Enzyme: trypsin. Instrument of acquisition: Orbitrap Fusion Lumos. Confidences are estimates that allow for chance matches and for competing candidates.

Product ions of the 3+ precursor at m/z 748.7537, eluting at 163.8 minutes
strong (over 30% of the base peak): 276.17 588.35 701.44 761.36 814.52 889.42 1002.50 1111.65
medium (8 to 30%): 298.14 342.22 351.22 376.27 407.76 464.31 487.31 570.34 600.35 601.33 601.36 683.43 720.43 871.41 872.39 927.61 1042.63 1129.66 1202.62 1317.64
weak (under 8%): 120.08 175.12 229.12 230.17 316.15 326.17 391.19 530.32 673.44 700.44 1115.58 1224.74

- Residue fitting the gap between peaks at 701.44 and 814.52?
  The spacing comes out at 113.08. That corresponds to leucine or isoleucine (L/I), residue mass 113.08.

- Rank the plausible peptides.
  [+229.1629]-SVATLILDSLIQC[+57.0215]PIDTR
Posterior probability: 0.99

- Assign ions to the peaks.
  175.12,y1
276.17,y2
391.19,y3
601.33,y5
761.36,y6
889.42,y7
1002.50,y8
1115.58,y9
1202.62,y10
1317.64,y11
487.31,b3
588.35,b4
701.44,b5
814.52,b6
927.61,b7
1042.63,b8
1129.66,b9
871.41,y7-H2O
872.39,y7-NH3
570.34,b4-H2O
683.43,b5-H2O
1111.65,b9-H2O
1224.74,b10-H2O
673.44,a5
229.12,internal LD
298.14,internal LDS-H2O
316.15,internal LDS
326.17,internal PID
230.17,intact tag

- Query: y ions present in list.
  y1, y2, y3, y5, y6, y7, y8, y9, y10 and y11.

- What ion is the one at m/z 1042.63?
  The ion at m/z 1042.63 is b8, corresponding to the first 8 residues (SVATLILD), charge 1+.

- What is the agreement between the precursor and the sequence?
  m/z calculated: 748.7539. Resulting error: -0.2 ppm.

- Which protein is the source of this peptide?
  Actin related protein 10 (ACTR10, A0ABI7XXD6), residues 279 to 296.